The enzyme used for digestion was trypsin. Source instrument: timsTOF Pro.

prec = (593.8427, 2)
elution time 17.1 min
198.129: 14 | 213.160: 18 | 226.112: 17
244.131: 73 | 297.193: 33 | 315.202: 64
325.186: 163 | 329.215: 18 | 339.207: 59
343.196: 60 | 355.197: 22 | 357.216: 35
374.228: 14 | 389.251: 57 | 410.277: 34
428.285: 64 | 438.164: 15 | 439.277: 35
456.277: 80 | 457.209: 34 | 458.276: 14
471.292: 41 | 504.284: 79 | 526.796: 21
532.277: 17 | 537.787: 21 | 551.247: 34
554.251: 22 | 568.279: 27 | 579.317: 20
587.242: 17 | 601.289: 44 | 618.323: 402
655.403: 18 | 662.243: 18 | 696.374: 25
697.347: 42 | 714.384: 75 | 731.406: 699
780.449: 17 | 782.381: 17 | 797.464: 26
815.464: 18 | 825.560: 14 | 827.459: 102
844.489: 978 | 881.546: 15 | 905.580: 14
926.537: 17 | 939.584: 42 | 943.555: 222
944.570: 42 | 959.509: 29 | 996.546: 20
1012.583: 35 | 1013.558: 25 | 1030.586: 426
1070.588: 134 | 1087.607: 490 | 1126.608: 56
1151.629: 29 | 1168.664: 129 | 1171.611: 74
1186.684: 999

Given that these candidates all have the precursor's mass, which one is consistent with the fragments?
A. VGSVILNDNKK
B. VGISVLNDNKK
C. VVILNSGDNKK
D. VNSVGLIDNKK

VGSVILNDNKK, option A.

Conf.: 0.99
Marked peaks: [(1186.684, "prec"), (844.489, "y7"), (731.406, "y6"), (1087.607, "y10"), (1030.586, "y9"), (618.323, "y5"), (943.555, "y8"), (325.186, "b4-H2O"), (1070.588, "y10-NH3"), (827.459, "y7-NH3"), (456.277, "b5"), (504.284, "y4"), (714.384, "y6-NH3"), (244.131, "b3"), (315.202, "a4"), (428.285, "a5"), (343.196, "b4"), (389.251, "y3"), (601.289, "y5-NH3"), (357.216, "int GSVI"), (1012.583, "y9-H2O"), (1013.558, "y9-NH3"), (213.160, "int VI"), (926.537, "y8-NH3")]